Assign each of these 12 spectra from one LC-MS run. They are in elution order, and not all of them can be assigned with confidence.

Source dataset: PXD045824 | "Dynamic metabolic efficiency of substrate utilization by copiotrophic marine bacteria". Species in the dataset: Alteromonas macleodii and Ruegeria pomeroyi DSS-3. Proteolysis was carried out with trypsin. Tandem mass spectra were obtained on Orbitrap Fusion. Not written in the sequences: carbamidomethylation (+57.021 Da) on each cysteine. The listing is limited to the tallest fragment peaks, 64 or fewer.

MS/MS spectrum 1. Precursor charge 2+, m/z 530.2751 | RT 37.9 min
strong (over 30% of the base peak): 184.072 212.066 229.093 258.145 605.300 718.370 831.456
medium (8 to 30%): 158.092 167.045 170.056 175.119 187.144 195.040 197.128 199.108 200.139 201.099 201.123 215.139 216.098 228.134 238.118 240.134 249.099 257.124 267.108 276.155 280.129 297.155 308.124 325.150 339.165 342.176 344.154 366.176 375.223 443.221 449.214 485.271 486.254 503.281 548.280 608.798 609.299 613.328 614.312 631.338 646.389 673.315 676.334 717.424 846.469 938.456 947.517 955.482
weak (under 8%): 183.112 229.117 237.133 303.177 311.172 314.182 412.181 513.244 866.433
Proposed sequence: NNLSQQVEK
Est. probability: 0.99
Modified residues: none; Elemental formula: C43H74N14O17; Share of listed intensity explained: 54%; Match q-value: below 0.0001
Explained peaks:
- 718.370: y6
- 229.093: b2
- 212.066: b2-NH3
- 831.456: y7
- 258.145: y2-H2O
- 375.223: y3
- 216.098: SQ internal
- 342.176: b3
- 344.154: SQQ internal
- 276.155: y2
- 325.150: b3-NH3
- 503.281: y4
- 631.338: y5
- 614.312: y5-NH3
- 200.139: NL-CO internal
- 443.221: NLSQ internal
- 486.254: y4-NH3
- 201.123: LS internal
- 201.099: a2
- 228.134: NL internal
- 257.124: QQ internal
- 485.271: y4-H2O
- 613.328: y5-H2O
- 412.181: b4-NH3
- 183.112: LS-H2O internal
- 229.117: VE internal
- 314.182: a3
Looks chimeric with: EHVTVNAGTAGGGGTTR, 3+, precursor 528.93. Ions: y1 175.119, b2 267.108, b3 366.176, y6 548.280, y7 605.300, y8 676.334

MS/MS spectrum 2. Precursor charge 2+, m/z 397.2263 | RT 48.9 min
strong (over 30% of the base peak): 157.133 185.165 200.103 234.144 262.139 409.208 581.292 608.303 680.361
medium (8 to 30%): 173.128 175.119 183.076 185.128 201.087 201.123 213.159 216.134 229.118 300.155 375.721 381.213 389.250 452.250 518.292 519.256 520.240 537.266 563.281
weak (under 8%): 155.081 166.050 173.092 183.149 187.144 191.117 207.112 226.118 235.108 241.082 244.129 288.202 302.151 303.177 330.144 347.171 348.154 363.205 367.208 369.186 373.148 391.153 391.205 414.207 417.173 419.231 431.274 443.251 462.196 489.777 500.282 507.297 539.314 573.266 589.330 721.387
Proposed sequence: IVEAFSK
Est. probability: 0.99
Modified residues: none; Elemental formula: C37H60N8O11; Share of listed intensity explained: 37%; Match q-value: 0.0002
Explained peaks:
- 185.165: a2
- 581.292: y5
- 234.144: y2
- 680.361: y6
- 381.213: y3
- 452.250: y4
- 563.281: y5-H2O
- 300.155: VEA internal
- 213.159: b2
- 216.134: y2-H2O
- 348.154: EAF internal
- 330.144: EAF-H2O internal
- 363.205: y3-H2O
Looks chimeric with: ALAQFDK, 2+, precursor 396.72. Ions: b2 185.128, y2 262.139, y3 409.208, y4 537.266, y5 608.303, y6 721.387

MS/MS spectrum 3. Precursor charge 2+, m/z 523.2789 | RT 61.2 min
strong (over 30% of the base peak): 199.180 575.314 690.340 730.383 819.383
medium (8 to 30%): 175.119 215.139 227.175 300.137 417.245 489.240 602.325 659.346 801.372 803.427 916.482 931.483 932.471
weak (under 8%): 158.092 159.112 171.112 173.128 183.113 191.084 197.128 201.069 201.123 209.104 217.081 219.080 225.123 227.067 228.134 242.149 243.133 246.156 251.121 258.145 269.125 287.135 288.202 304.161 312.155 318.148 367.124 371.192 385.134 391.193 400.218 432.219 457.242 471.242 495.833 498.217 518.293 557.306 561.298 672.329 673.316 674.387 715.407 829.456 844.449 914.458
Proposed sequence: LLEDGTLER
Est. probability: 0.99
Modified residues: none; Elemental formula: C44H76N12O17; Share of listed intensity explained: 63%; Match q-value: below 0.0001
Explained peaks:
- 819.383: y7
- 199.180: a2
- 575.314: y5
- 690.340: y6
- 932.471: y8
- 175.119: y1
- 227.175: b2
- 801.372: y7-H2O
- 215.139: TL internal
- 417.245: y3
- 243.133: LE internal
- 304.161: y2
- 518.293: y4
- 197.128: TL-H2O internal
- 225.123: LE-H2O internal
- 914.458: y8-H2O
- 158.092: y1-NH3
- 287.135: y2-NH3
- 400.218: y3-NH3
- 471.242: b4
- 557.306: y5-H2O
- 672.329: y6-H2O
- 673.316: y6-NH3
Looks chimeric with: LQEIGISER, 2+, precursor 522.79. Ions: b2 242.149, b3 371.192, y3 391.193, y5 561.298, y6 674.387, y7 803.427, y8 931.483

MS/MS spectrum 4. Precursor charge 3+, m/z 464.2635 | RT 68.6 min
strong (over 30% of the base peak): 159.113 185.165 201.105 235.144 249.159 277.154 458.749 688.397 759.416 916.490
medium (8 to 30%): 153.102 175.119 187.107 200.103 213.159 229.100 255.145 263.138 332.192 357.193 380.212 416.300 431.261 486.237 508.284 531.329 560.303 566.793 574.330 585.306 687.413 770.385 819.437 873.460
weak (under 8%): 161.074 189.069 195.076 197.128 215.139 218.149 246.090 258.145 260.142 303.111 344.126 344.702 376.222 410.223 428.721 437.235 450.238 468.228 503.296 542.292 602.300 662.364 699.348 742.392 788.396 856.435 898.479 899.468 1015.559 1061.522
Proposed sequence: VLYVPMKEVNAK
Est. probability: 0.99
Modified residues: none; Elemental formula: C64H107N15O17S; Share of listed intensity explained: 41%; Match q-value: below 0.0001
Explained peaks:
- 458.749: y8(2+)
- 916.490: y8
- 185.165: a2
- 688.397: y6
- 819.437: y7
- 560.303: y5
- 431.261: y4
- 213.159: b2
- 332.192: y3
- 585.306: PMKEV internal
- 486.237: PMKE internal
- 357.193: PMK internal
- 508.284: y9(2+)
- 218.149: y2
- 699.348: PMKEVN internal
- 542.292: y5-H2O
- 899.468: y8-NH3
- 410.223: y7(2+)
- 450.238: y8-NH3(2+)
- 1015.559: y9
- 376.222: b3
- 898.479: y8-H2O
- 344.702: y6(2+)
Looks chimeric with: SVAAGMNPMDLKR, 3+, precursor 463.90. Ions: y1 175.119, b2 187.107, b3 258.145, y3 416.300, y5 662.364, y6 759.416, y7 873.460, y9 1061.522

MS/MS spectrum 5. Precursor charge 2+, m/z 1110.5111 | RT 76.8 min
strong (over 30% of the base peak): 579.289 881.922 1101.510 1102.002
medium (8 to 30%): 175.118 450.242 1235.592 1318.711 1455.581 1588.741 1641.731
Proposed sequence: EAAADASPTGAEADRIDEFAGR
Est. probability: 0.60
Close rivals: something else (confidence 0.40)
Explained peaks:
- 881.922: y17(2+)
- 1102.002: precursor-NH3(2+)
- 579.289: y5
- 1101.510: precursor-H2O(2+)
- 1641.731: b17
- 175.118: y1
- 450.242: y4

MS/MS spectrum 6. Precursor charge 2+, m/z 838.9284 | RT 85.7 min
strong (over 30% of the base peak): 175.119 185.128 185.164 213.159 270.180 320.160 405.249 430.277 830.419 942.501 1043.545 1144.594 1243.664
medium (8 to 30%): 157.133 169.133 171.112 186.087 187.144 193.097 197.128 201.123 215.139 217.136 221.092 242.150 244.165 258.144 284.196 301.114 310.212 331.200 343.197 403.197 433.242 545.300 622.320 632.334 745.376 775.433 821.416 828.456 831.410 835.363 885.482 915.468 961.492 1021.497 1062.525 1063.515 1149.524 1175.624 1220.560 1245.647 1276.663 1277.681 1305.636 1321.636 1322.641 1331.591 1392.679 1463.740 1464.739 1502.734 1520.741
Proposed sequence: RVTMGQLEQSMIQR
Est. probability: 0.60
Close rivals: ITIQASGGLSDEDIEK as its M+1 isotope (confidence 0.15); something else (confidence 0.25)
Explained peaks (best match):
- 1043.545: b9
- 830.419: precursor-NH3(2+)
- 175.119: y1
- 915.468: b8
- 745.376: y6-NH3
- 1502.734: b13
- 1520.741: y13
Looks chimeric with: LVGYVTTGGPVSDAALR, 2+, precursor 838.45. Ions: b2 213.159, b3 270.180, y4 430.277, b4 433.242, y5 545.300, y6 632.334, y8 828.456, y10 942.501, y12 1144.594, y13 1243.664, y15 1463.740

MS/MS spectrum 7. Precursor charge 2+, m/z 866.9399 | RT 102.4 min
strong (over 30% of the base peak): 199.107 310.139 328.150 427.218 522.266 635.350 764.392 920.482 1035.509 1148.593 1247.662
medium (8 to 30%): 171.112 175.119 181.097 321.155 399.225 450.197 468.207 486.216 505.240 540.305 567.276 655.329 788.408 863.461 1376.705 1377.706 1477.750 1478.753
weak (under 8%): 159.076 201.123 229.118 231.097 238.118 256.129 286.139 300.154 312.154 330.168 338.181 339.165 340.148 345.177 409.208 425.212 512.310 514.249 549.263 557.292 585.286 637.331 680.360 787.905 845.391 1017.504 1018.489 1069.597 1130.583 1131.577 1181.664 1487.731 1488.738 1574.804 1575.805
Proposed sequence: SAPTEVLDGVELPSYR
Est. probability: 0.99
Modified residues: none; Elemental formula: C76H121N19O27; Share of listed intensity explained: 93%; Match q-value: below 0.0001
Explained peaks:
- 1148.593: y10
- 920.482: y8
- 1035.509: y9
- 522.266: y4
- 328.150: PTE internal
- 310.139: PTE-H2O internal
- 427.218: PTEV internal
- 764.392: y6
- 635.350: y5
- 1247.662: y11
- 199.107: PT internal
- 181.097: PT-H2O internal
- 468.207: b5-H2O
- 1377.706: y12 iso1
- 171.112: PT-CO internal
- 399.225: GVEL internal
- 505.240: y4-NH3
- 1376.705: y12
- 655.329: PTEVLD internal
- 567.276: b6-H2O
- 175.119: y1
- 1478.753: y13 iso1
- 863.461: y7
- 1477.750: y13
- 540.305: PTEVL internal
- 321.155: y2-NH3
- 788.408: y14(2+) iso1
- 486.216: b5
- 585.286: b6
- 231.097: TE internal
- 229.118: EV internal
- 1575.805: y14 iso1
- 330.168: TEV internal
- 339.165: b4-H2O
- 787.905: y14(2+)
- 1574.804: y14
- 425.212: y3
- 338.181: y2
- 557.292: a6
- 312.154: TEV-H2O internal
- 680.360: b7-H2O
- 286.139: LDG internal
- 159.076: b2
- 201.123: EV-CO internal
- 256.129: b3
- 238.118: b3-H2O
- 1018.489: y9-NH3
- 1017.504: y9-H2O
- 1131.577: y10-H2O iso1
- 1130.583: y10-H2O

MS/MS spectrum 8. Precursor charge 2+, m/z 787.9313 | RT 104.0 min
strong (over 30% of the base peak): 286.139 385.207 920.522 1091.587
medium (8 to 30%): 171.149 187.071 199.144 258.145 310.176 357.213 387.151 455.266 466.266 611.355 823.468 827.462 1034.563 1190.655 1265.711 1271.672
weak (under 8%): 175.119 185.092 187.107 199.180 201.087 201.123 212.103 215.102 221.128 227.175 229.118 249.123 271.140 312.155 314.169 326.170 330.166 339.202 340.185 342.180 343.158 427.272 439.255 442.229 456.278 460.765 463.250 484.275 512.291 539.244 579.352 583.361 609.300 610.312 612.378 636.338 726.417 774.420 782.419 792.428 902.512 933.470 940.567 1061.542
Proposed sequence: ADVVVGNPPFLGVYK
Est. probability: 0.99
Modified residues: none; Elemental formula: C75H115N17O20; Share of listed intensity explained: 71%; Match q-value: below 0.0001
Explained peaks:
- 920.522: y8
- 286.139: b3
- 385.207: b4
- 1091.587: y10
- 1190.655: y11
- 357.213: a4
- 823.468: y7
- 611.355: PPFLGV internal
- 199.144: VV internal
- 171.149: VV-CO internal
- 466.266: y4
- 258.145: a3
- 1034.563: y9
- 310.176: y2
- 187.071: b2
- 455.266: PPFL internal
- 579.352: y5
- 314.169: DVV internal
- 342.180: PPF internal
- 460.765: y8(2+)
- 484.275: b5
- 212.103: NP internal
- 187.107: DV-CO internal
- 215.102: DV internal
- 271.140: VGN internal
- 456.278: a5
- 726.417: y6

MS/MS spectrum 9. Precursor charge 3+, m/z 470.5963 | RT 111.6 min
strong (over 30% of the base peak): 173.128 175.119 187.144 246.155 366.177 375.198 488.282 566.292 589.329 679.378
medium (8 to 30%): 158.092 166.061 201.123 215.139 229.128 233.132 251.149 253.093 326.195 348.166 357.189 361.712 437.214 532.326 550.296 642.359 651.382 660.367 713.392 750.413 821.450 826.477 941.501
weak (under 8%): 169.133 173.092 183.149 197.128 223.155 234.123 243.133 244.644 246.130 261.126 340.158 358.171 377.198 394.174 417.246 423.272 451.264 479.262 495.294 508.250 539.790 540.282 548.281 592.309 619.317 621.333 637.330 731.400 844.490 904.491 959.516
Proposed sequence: SILHDLAATIEAR
Est. probability: 0.99
Modified residues: none; Elemental formula: C61H104N18O20; Share of listed intensity explained: 84%; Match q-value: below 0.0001
Explained peaks:
- 375.198: y3
- 246.155: y2
- 173.128: a2
- 175.119: y1
- 488.282: y4
- 589.329: y5
- 566.292: b5
- 366.177: LHD internal
- 679.378: b6
- 187.144: TI-CO internal
- 660.367: y6
- 251.149: LH internal
- 253.093: HD internal
- 750.413: b7
- 201.123: b2
- 158.092: y1-NH3
- 941.501: y9-H2O
- 642.359: y6-H2O
- 826.477: y8-H2O
- 357.189: y3-H2O
- 215.139: TI internal
- 651.382: a6
- 713.392: y7-H2O
- 821.450: b8
- 229.128: y2-NH3
- 437.214: HDLA internal
- 959.516: y9
- 451.264: b4
- 244.644: y4(2+)
- 197.128: TI-H2O internal
- 243.133: IE internal
- 223.155: LH-CO internal
- 548.281: b5-H2O
- 731.400: y7
- 904.491: b9-H2O
- 540.282: y10-NH3(2+)
- 173.092: AT internal
- 479.262: ILHD internal
- 844.490: y8
- 358.171: y3-NH3
- 423.272: a4

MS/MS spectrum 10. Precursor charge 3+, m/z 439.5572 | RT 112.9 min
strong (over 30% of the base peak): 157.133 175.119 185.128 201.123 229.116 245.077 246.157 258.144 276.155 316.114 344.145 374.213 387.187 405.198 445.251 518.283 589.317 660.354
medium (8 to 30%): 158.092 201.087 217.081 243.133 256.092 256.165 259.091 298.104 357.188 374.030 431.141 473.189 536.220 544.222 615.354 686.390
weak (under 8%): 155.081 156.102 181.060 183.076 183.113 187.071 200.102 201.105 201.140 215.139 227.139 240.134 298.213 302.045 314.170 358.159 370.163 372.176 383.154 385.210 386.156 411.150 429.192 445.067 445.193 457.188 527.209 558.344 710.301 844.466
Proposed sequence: DLDEAIAALEEK
Est. probability: 0.99
Modified residues: none; Elemental formula: C56H93N13O23; Share of listed intensity explained: 69%; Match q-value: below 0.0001
Explained peaks:
- 201.123: a2
- 316.114: DEA internal
- 660.354: y6
- 245.077: DE internal
- 518.283: y4
- 387.187: y3-H2O
- 276.155: y2
- 589.317: y5
- 258.144: y2-H2O
- 157.133: AI-CO internal
- 185.128: AI internal
- 344.145: b3
- 405.198: y3
- 229.116: b2
- 544.222: b5
- 217.081: DE-CO internal
- 473.189: b4
- 243.133: LE internal
- 201.087: EA internal
- 256.165: AIA internal
- 298.104: DEA-H2O internal
- 259.091: EE internal
- 314.170: EAI internal
- 445.193: a4
- 385.210: EAIA internal
- 844.466: y8
- 372.176: LEE internal
- 183.076: EA-H2O internal
- 358.159: LDE internal
- 215.139: LE-CO internal

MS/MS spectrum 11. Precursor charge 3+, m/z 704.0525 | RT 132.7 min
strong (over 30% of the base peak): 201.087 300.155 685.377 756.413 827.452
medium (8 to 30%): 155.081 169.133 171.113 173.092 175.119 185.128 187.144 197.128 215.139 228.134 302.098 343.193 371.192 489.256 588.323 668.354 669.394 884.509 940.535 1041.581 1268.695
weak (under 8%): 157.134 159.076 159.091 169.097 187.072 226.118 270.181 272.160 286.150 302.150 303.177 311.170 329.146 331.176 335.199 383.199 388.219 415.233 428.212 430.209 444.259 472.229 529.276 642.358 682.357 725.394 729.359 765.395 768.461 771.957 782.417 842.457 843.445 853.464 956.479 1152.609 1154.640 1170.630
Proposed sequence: AEVAGPGFLNLTLAAPVWQR
Est. probability: 0.99
Modified residues: none; Elemental formula: C98H152N26O26; Share of listed intensity explained: 77%; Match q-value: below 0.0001
Explained peaks:
- 685.377: y5
- 827.452: y7
- 201.087: b2
- 756.413: y6
- 300.155: b3
- 940.535: y8
- 1041.581: y9
- 343.193: y5(2+)
- 173.092: a2
- 489.256: y3
- 175.119: y1
- 169.133: PV-CO internal
- 197.128: PV internal
- 185.128: LA internal
- 371.192: b4
- 668.354: y5-NH3
- 155.081: GP internal
- 228.134: LN internal
- 215.139: LT internal
- 588.323: y4
- 171.113: VA internal
- 187.144: LT-CO internal
- 1152.609: b12-H2O
- 157.134: LA-CO internal
- 956.479: b10
- 729.359: b8
- 472.229: y3-NH3
- 169.097: AP internal
- 428.212: b5
- 529.276: PGFLN internal
- 415.233: PGFL internal
- 159.091: immonium W
- 302.150: PGF internal
- 272.160: a3
- 226.118: AGP internal
- 286.150: y2-NH3
- 642.358: PGFLNL internal
- 303.177: y2
Looks chimeric with: DADYAPVYTDTLSLDMGTIVPAISGPK, 4+, precursor 703.35. Ions: b2 187.072, b3 302.098, y4 388.219, y7 669.394, y8 768.461

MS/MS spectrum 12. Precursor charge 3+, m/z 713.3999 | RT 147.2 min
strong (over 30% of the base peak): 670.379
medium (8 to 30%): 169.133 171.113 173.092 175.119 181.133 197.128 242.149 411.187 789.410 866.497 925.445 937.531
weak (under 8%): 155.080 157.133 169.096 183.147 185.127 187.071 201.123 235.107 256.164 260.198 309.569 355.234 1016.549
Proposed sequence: VAALLSGDVDFIAPVPPTDLK
Est. probability: 0.90
Modified residues: none; Elemental formula: C99H160N22O30; Share of listed intensity explained: 73%; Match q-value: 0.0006
Explained peaks:
- 670.379: y6
- 866.497: y8
- 169.133: PV-CO internal
- 242.149: b3
- 411.187: PPTD internal
- 171.113: b2
- 937.531: y9
- 197.128: PV internal
- 355.234: b4
- 256.164: AAL internal
- 260.198: y2
- 185.127: AL internal
- 201.123: LS internal
- 169.096: AP internal
- 157.133: AL-CO internal